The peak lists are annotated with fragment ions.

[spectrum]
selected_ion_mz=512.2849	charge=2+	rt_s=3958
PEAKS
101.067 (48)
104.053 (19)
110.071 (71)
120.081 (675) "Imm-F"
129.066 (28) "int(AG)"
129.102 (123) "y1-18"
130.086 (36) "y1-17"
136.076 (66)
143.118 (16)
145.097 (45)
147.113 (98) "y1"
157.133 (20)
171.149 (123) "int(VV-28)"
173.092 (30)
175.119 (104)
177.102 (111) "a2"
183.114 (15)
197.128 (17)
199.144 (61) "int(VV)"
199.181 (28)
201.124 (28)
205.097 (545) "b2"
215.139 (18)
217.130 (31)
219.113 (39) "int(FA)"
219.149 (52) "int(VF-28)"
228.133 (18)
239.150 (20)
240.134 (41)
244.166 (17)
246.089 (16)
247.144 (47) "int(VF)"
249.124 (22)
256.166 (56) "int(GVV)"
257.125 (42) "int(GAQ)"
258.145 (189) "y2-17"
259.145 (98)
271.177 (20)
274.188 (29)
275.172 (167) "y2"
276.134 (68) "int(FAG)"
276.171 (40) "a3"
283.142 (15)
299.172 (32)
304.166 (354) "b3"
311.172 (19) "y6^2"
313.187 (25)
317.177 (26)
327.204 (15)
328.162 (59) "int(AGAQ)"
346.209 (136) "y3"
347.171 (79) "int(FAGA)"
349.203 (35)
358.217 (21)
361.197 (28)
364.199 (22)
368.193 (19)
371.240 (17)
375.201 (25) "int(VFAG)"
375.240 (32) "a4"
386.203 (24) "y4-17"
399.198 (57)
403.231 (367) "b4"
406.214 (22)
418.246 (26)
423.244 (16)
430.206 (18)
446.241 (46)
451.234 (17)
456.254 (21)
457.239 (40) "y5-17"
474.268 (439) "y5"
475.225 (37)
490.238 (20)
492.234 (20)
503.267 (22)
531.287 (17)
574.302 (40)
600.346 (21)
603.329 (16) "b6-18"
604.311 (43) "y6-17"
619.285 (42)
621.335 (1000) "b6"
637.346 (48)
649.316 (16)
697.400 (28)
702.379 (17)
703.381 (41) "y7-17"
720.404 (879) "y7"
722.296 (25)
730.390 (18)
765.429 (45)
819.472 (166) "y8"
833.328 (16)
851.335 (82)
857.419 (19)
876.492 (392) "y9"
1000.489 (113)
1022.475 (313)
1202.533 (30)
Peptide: FGVVFAGAQK [0.99]
Elemental formula: C49H74N12O12
Precursor error: +0.3 ppm
Share of listed intensity explained: 74%
Backbone bonds with an ion: 9 of 9
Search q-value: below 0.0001
Stretches of unproven order: none

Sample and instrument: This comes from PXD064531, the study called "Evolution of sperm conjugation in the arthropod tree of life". The study traces how sperm conjugation evolved across arthropods and uses comparative proteomics of spermatostyles (sperm conjugate structures) from true bugs to test for molecular convergence with beetles. Spermatostyles pooled from several males were prepared in two replicate samples per species, each split into four gel slices. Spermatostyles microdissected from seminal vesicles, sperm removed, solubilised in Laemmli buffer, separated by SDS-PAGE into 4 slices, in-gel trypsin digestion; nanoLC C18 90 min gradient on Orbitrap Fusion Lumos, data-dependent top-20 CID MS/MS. Experimental condition: organism: Cuerna striata; material: spermatostyles (pooled from several males); extract: SDS-PAGE gel slice, in-gel tryptic digest; fraction: gel slice 3. Enzyme: trypsin. Instrument of acquisition: Orbitrap Fusion Lumos.